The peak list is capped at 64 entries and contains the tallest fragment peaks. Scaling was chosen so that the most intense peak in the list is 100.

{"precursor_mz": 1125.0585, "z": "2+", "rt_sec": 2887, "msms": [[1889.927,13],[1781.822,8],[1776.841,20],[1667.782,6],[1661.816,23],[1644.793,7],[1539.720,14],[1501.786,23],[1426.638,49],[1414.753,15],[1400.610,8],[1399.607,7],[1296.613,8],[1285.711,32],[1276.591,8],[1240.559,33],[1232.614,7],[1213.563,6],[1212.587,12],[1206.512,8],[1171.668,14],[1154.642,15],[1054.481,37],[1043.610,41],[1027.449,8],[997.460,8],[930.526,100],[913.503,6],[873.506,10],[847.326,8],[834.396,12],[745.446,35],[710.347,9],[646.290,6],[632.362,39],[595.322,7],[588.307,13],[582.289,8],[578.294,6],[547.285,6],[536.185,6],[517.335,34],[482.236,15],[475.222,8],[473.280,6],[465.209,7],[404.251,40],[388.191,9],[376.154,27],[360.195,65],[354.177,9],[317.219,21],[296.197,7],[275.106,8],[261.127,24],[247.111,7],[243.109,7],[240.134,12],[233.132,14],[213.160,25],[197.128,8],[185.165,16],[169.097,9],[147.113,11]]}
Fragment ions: y1 +K = 147.113 | y3 +GL = 317.219 | y4 +S = 404.251 | y5 +L = 517.335 | y6 +D = 632.362 | y7 +L = 745.446 | y8 +Q = 873.506 | y9 +G = 930.526 | y10 +L = 1043.610 | y11 +Q = 1171.668 | y12 +N = 1285.711 | y13 +E = 1414.753 | y14 +S = 1501.786 | y15 +C[Carbamidomethyl] = 1661.816 | y16 +D = 1776.841 | y17 +L = 1889.927 | b2 +LV = 213.160 | b3 +M[Oxidation] = 360.195 | b4 +L = 473.280 | b5 +D = 588.307 | b10 = 1206.512 | y9-NH3 = 913.503 | y11-NH3 = 1154.642 | y15-NH3 = 1644.793 | b3-CH4SO = 296.197 | a2 = 185.165 | internal M[Oxidation]L-CO = 233.132 | internal NQ = 243.109 | internal VM[Oxidation] = 247.111 | internal M[Oxidation]L = 261.127 | internal M[Oxidation]LD = 376.154 | internal VM[Oxidation]LD = 475.222 | internal M[Oxidation]LDC[Carbamidomethyl] = 536.185
Proposed sequence: LVM[Oxidation]LDC[Carbamidomethyl]SENQLGQLDLSGLK - 0.99
Modifications: oxidation on M3 and carbamidomethylation on C6
Chemical formula: C94H161N25O34S2
Monoisotopic mass: 2248.1079 Da
Precursor error: -2.4 ppm
Cleavages seen: 17 of 19
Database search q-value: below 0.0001
Precursor neutral mass: 2248.102 Da

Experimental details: The origin of the sample is Prevotella intermedia ATCC 25611 = DSM 20706. Experimental condition: strain: ATCC 25611. The proteins had been digested by trypsin. Data acquired on Orbitrap Fusion Lumos.